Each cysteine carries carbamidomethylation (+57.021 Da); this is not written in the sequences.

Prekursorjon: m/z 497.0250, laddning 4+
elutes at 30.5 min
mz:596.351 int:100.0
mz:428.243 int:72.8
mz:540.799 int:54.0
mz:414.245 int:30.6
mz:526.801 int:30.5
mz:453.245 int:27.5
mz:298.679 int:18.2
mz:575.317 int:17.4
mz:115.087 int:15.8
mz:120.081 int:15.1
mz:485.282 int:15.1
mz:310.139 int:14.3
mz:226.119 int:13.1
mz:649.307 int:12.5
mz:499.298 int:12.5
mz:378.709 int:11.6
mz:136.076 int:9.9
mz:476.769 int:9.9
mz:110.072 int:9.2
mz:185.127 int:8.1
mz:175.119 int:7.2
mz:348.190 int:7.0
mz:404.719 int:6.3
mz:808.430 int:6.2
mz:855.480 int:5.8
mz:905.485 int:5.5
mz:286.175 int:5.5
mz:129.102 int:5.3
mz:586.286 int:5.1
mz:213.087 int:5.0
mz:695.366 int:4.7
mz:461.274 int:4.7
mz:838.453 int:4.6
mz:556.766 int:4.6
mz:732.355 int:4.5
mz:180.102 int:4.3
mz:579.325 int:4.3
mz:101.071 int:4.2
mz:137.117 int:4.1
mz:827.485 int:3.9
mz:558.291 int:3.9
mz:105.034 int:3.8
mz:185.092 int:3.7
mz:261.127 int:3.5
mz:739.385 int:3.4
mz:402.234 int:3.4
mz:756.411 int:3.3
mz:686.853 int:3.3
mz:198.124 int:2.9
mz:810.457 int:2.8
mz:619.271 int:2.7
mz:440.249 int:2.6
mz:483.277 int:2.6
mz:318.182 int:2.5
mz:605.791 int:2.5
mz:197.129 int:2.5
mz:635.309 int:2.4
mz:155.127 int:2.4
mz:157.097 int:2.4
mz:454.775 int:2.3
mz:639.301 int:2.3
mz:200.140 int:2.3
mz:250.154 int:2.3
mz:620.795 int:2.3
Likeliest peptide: RRAVESGVPQPPDPPVQR
Reliability: 0.90
Modified residues: none | Calculated mass: 1984.0603 Da | Precursor error: +5.4 ppm | Explained intensity: 63% | Bonds covered: 8 of 17 | Taxon: Homo sapiens | Observed mass: 1984.071 Da | Residues whose order the peaks leave open: R1-G7, P12-D13, P15-Q17
Peak labels:
mz:596.351 int:100.0 "y5"
mz:428.243 int:72.8 "b8 2+"
mz:540.799 int:54.0 "b10 2+"
mz:414.245 int:30.6 "unassigned"
mz:526.801 int:30.5 "unassigned"
mz:453.245 int:27.5 "y8 2+"
mz:298.679 int:18.2 "y5 2+"
mz:575.317 int:17.4 "unassigned"
mz:115.087 int:15.8 "unassigned"
mz:120.081 int:15.1 "unassigned"
mz:485.282 int:15.1 "unassigned"
mz:310.139 int:14.3 "int PPD"
mz:226.119 int:13.1 "int PQ"
mz:649.307 int:12.5 "unassigned"
mz:499.298 int:12.5 "y4"
mz:378.709 int:11.6 "b7 2+"
mz:136.076 int:9.9 "unassigned"
mz:476.769 int:9.9 "b9 2+"
mz:110.072 int:9.2 "unassigned"
mz:185.127 int:8.1 "unassigned"
mz:175.119 int:7.2 "y1"
mz:348.190 int:7.0 "unassigned"
mz:404.719 int:6.3 "y7 2+"
mz:808.430 int:6.2 "y7"
mz:855.480 int:5.8 "b8"
mz:905.485 int:5.5 "y8"
mz:286.175 int:5.5 "unassigned"
mz:129.102 int:5.3 "int GV-CO"
mz:586.286 int:5.1 "unassigned"
mz:213.087 int:5.0 "int PD"
mz:695.366 int:4.7 "b13 2+"
mz:461.274 int:4.7 "unassigned"
mz:838.453 int:4.6 "b8-NH3"
mz:556.766 int:4.6 "unassigned"
mz:732.355 int:4.5 "unassigned"
mz:180.102 int:4.3 "unassigned"
mz:579.325 int:4.3 "y5-NH3"
mz:101.071 int:4.2 "immonium Q"
mz:137.117 int:4.1 "unassigned"
mz:827.485 int:3.9 "a8"
mz:558.291 int:3.9 "unassigned"
mz:105.034 int:3.8 "unassigned"
mz:185.092 int:3.7 "int PD-CO"
mz:261.127 int:3.5 "unassigned"
mz:739.385 int:3.4 "b7-NH3"
mz:402.234 int:3.4 "unassigned"
mz:756.411 int:3.3 "b7"
mz:686.853 int:3.3 "b13-NH3 2+"
mz:198.124 int:2.9 "int PQ-CO"
mz:810.457 int:2.8 "unassigned"
mz:619.271 int:2.7 "unassigned"
mz:440.249 int:2.6 "unassigned"
mz:483.277 int:2.6 "unassigned"
mz:318.182 int:2.5 "b9 3+"
mz:605.791 int:2.5 "unassigned"
mz:197.129 int:2.5 "int VP"
mz:635.309 int:2.4 "unassigned"
mz:155.127 int:2.4 "unassigned"
mz:157.097 int:2.4 "int GV"
mz:454.775 int:2.3 "unassigned"
mz:639.301 int:2.3 "unassigned"
mz:200.140 int:2.3 "unassigned"
mz:250.154 int:2.3 "y4 2+"
mz:620.795 int:2.3 "unassigned"

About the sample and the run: Species sampled: Homo sapiens. Recorded for this sample: strain: HEK293; material: cells; method: SILAC labelling; fraction: 04. Cleavage enzyme: trypsin. Peptide fragmentation: HCD.